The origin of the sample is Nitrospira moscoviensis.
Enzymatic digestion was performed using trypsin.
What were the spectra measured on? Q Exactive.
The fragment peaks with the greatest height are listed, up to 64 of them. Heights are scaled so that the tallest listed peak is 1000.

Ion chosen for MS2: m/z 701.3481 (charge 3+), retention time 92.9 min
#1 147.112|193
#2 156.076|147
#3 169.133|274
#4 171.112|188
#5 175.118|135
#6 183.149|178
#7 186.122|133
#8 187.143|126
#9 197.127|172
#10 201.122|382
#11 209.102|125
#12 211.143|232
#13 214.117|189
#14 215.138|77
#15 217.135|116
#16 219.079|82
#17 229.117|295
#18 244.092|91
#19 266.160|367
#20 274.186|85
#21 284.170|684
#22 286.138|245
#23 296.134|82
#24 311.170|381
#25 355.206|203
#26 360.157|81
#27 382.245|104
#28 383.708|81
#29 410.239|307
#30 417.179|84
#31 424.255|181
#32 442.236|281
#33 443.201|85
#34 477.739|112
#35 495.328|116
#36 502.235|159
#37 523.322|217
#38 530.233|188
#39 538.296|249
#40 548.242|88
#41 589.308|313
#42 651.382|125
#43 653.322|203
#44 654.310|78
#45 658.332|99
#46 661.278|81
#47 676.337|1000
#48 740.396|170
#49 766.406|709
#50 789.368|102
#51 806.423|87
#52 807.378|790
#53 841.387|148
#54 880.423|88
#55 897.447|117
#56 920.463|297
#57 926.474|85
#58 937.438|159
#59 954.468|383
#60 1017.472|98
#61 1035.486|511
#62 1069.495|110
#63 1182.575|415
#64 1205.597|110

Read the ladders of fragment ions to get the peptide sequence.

The neutral mass of the precursor (m/z 701.3481, 3+) is 2101.022 Da.

y series, read from the C-terminus, beginning at water plus a proton (19.018):
y1 147.112: +128.094 = K
y2 284.170: +137.058 = H
y3 355.206: +71.036 = A
y4 442.236: +87.030 = S
y5 589.308: +147.072 = F
y6 676.337: +87.029 = S
y7 807.378: +131.041 = M
y8 920.463: +113.085 = L/I
y9 1035.486: +115.023 = D
y11 1205.597: +170.111 = a gap that fits A + V, or G + L/I (order open)
From the last y ion to the whole peptide (MH+): 896.43 = a gap of unknown composition

b series read N-terminus first; origin at a proton (1.007):
b2 211.143: +210.136 = a gap that fits L/I + P (order open)
b4 424.255: +213.112 = a gap that fits G + R, or N + V (order open)
b5 523.322: +99.067 = V
b6 651.382: +128.060 = Q
b7 766.406: +115.024 = D
b8 897.447: +131.041 = M
b9 954.468: +57.021 = G
b11 1182.575: +228.107 = a gap that fits D + L/I, or E + V, or M + P (order open)

From b 954.468, y 1035.486 and the neutral mass: 113.08 = L/I

Together the steps give (210.136 Da)(213.112 Da)VQDMGLDLMSFSAHK, with each open stretch written as its mass. L = Leu or Ile.

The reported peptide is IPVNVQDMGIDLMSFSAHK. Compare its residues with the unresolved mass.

210.136 = IP (calculated 210.137)
213.112 = VN (calculated 213.111)
The whole peptide comes to 2101.034 Da, against 2101.022 measured.

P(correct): 95%
Close rivals: PIVNVQDMGIDLMSFSAHK, 5%
Peak assignments (top candidate): 676.337: y6, 807.378: y7, 766.406: b7, 284.170: y2, 1035.486: y9, 1182.575: b11, 954.468: b9, 201.122: internal ID-CO, 311.170: internal PVN, 266.160: y2-H2O, 589.308: y5, 410.239: internal PVNV, 920.463: y8, 229.117: internal ID, 442.236: y4, 169.133: internal PV-CO, 538.296: internal PVNVQ, 286.138: internal GID, 211.143: b2, 523.322: b5, 653.322: internal PVNVQD, 355.206: y3, 147.112: y1, 214.117: internal VN, 171.112: internal GI, 424.255: b4, 183.149: a2, 197.127: internal PV, 937.438: b9-NH3, 186.122: internal VN-CO, 209.102: internal AH, 651.382: b6, 897.447: b8, 495.328: a5, 1205.597: y11, 789.368: y7-H2O, 658.332: y6-H2O, 1017.472: y9-H2O, 244.092: internal QD, 880.423: b8-NH3, 443.201: internal FSAH, 926.474: a9, 417.179: internal DMGI, 296.134: internal SAH, 219.079: internal MS, 360.157: internal DLM